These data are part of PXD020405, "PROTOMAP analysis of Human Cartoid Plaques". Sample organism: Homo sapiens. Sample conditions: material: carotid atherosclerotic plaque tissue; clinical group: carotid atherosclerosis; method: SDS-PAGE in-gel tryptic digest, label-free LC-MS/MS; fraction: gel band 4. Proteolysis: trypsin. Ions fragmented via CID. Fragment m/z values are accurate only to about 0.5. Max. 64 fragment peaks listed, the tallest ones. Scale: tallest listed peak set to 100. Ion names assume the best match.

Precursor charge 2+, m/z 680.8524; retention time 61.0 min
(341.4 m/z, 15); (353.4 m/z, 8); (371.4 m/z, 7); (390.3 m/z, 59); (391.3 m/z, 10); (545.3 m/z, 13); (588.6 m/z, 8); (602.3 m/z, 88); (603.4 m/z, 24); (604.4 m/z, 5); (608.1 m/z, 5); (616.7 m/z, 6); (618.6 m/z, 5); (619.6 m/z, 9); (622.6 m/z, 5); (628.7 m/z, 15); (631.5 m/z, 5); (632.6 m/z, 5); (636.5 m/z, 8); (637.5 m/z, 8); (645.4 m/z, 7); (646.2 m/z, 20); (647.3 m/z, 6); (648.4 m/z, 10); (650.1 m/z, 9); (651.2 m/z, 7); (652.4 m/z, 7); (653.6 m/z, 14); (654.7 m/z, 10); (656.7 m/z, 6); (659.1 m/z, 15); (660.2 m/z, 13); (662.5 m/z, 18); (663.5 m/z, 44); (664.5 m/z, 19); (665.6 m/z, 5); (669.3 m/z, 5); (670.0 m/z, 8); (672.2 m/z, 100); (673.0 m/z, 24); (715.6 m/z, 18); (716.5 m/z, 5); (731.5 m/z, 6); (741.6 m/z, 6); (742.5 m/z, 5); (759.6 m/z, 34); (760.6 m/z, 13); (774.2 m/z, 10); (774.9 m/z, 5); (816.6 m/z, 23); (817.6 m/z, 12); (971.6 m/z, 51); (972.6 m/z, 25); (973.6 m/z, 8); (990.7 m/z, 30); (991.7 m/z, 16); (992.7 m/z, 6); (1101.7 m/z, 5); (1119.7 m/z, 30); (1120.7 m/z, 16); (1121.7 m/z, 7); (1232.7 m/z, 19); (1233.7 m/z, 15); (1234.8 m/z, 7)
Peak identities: 390.3 is y4; 602.3 is y6; 715.6 is y7; 816.6 is y8; 990.7 is y9; 1119.7 is y10; 1232.7 is y11; 371.4 is b3; 545.3 is b4; 646.2 is b5; 759.6 is b6; 971.6 is b8; 353.4 is b3-H2O; 741.6 is b6-H2O; 618.6 is a5; 731.5 is a6; 672.2 is precursor-H2O²⁺; 391.3 is y4 iso1; 603.4 is y6 iso1; 647.3 is b5 iso1; 716.5 is y7 iso1; 760.6 is b6 iso1; 817.6 is y8 iso1; 972.6 is b8 iso1; 991.7 is y9 iso1; 1120.7 is y10 iso1; 1233.7 is y11 iso1
Proposed peptides:
1. KLEC(pam)TLPDGTGR | 90%
Modifications: propionamide on C4 | Chemical formula: C56H97N17O20S | Theoretical neutral mass: 1359.6816 Da | Mass error: +6.3 ppm | Matched intensity: 64% | Bond coverage: 7 of 11 | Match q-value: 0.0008 | Neutral mass: 1359.690 Da